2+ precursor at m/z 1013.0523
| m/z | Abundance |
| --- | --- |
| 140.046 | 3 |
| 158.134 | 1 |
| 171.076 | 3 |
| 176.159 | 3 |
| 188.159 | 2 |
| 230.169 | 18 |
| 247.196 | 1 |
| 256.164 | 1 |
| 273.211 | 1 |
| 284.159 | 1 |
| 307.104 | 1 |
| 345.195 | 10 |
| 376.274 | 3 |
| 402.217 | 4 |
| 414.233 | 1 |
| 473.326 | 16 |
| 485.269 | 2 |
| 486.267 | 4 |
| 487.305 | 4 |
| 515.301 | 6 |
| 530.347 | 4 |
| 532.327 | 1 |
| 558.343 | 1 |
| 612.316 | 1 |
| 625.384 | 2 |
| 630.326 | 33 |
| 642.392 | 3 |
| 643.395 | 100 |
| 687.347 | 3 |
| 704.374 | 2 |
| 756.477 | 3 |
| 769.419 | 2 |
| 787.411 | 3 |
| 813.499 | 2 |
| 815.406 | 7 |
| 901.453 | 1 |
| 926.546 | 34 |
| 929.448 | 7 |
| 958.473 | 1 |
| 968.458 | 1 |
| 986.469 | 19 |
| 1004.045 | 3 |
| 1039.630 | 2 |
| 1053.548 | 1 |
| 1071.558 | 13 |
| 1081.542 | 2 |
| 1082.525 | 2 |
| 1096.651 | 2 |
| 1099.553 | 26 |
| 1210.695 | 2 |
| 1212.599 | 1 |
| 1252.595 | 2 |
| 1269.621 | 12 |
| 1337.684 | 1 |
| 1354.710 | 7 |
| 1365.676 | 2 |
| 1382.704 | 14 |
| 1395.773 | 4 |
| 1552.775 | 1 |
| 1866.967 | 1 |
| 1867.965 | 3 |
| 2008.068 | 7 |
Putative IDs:
- (+229.16)-DGLDGQNGLP(+15.99)GIP(+15.99)GPK(+229.16), probability 90%
Modified residues: a TMT 6/10/11-plex tag on the N-terminus, oxidation on P10, oxidation on P13 and a TMT 6/10/11-plex tag on K16
Molecular formula: C82[13C]8H147N21[15N]2O29
Precursor mass error: -2.2 ppm
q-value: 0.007
Precursor neutral mass: 2024.090 Da
Fragment ions: 171.076 is internal-P(+15.99)G, 230.169 is whole tag, 284.159 is internal-GLP(+15.99), 345.195 is b1, 376.274 is y1, 402.217 is b2, 473.326 is y2, 487.305 is a3, 515.301 is b3, 530.347 is y3, 612.316 is b4-H2O, 625.384 is y4-H2O, 630.326 is b4, 643.395 is y4, 687.347 is b5, 756.477 is y5, 787.411 is a6, 813.499 is y6, 815.406 is b6, 901.453 is a7, 926.546 is y7, 929.448 is b7, 958.473 is a8, 968.458 is b8-H2O, 986.469 is b8, 1004.045 is prec-H2O²⁺, 1039.630 is y8, 1071.558 is a9, 1081.542 is b9-H2O, 1082.525 is b9-NH3, 1096.651 is y9, 1099.553 is b9, 1210.695 is y10, 1212.599 is b10, 1252.595 is b11-NH3, 1269.621 is b11, 1354.710 is a12, 1365.676 is b12-NH3, 1382.704 is b12, 1395.773 is y12, 1552.775 is b14

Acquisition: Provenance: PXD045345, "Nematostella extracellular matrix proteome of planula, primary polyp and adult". The biological material was derived from Nematostella vectensis. Proteolysis: trypsin. Mass spectrometer: Q Exactive.